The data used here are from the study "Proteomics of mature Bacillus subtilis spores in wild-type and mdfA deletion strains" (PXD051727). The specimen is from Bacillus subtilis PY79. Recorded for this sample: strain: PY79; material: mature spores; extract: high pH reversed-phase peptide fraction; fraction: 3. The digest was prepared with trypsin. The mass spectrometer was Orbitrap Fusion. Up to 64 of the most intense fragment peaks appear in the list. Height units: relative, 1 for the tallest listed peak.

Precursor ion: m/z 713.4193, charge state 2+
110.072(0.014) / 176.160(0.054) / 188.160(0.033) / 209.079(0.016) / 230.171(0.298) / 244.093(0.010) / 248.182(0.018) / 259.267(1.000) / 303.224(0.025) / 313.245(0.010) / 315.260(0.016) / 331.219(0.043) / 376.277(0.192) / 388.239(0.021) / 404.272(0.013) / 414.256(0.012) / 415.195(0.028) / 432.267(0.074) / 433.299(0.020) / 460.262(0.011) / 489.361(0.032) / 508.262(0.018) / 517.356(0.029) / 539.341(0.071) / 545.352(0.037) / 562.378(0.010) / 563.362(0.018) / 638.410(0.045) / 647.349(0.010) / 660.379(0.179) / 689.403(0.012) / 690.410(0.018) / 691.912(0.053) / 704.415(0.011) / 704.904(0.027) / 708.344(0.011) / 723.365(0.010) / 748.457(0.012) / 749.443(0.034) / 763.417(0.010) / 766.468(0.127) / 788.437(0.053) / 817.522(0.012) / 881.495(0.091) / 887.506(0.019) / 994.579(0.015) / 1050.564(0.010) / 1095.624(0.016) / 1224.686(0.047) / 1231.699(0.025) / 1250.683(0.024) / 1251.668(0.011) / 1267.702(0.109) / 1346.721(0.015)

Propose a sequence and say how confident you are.
[TMT6plex]-TTIN[Deamidated]QVYK[TMT6plex] (0.99)

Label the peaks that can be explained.
376.277 is y1, 539.341 is y2, 638.410 is y3, 766.468 is y4, 881.495 is y5, 994.579 is y6, 1095.624 is y7, 331.219 is b1, 432.267 is b2, 545.352 is b3, 660.379 is b4, 788.437 is b5, 887.506 is b6, 1050.564 is b7, 748.457 is y4-H2O, 749.443 is y4-NH3, 414.256 is b2-H2O, 303.224 is a1, 404.272 is a2, 517.356 is a3, 704.415 is p-H2O^2, 704.904 is p-NH3^2, 230.171 is intact tag

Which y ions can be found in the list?
y1, y2, y3, y4, y5, y6 and y7.